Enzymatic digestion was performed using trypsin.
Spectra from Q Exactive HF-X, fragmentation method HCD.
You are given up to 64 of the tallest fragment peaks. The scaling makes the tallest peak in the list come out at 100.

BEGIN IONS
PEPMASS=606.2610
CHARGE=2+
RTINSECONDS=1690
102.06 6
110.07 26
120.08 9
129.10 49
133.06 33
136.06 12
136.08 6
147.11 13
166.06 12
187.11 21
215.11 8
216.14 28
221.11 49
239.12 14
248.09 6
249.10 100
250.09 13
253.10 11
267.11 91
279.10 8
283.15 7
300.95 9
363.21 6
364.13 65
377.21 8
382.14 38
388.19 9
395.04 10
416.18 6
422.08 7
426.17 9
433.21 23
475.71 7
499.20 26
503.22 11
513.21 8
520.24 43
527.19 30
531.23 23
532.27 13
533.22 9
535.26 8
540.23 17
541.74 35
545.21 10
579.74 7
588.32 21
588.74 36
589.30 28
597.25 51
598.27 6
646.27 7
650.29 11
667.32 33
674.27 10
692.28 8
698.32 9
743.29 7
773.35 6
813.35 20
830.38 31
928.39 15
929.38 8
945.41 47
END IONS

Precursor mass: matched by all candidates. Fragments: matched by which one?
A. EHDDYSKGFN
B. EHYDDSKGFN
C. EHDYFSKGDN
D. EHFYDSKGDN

Select C (EHDYFSKGDN). b and y ions matched to peaks: 7 for A, 7 for B, 13 for C and 9 for D.

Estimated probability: 0.99
Identified fragments: [(102.06, "a1"), (110.07, "imm H"), (120.08, "imm F"), (133.06, "y1"), (136.08, "imm Y"), (216.14, "int. SK"), (239.12, "a2"), (248.09, "y2"), (249.10, "b2-H2O"), (253.10, "int. HD"), (267.11, "b2"), (279.10, "int. DY"), (363.21, "int. FSK"), (364.13, "b3-H2O"), (382.14, "b3"), (388.19, "int. SKGD"), (416.18, "y4-NH3"), (426.17, "int. DYF"), (433.21, "y4"), (503.22, "y5-NH3"), (513.21, "int. DYFS"), (520.24, "y5"), (527.19, "b4-H2O"), (531.23, "b9-H2O^2"), (533.22, "y9-NH3^2"), (540.23, "b9^2"), (541.74, "y9^2"), (545.21, "b4"), (597.25, "p-H2O^2"), (650.29, "y6-NH3"), (667.32, "y6"), (674.27, "b5-H2O"), (692.28, "b5"), (813.35, "y7-NH3"), (830.38, "y7"), (945.41, "y8")]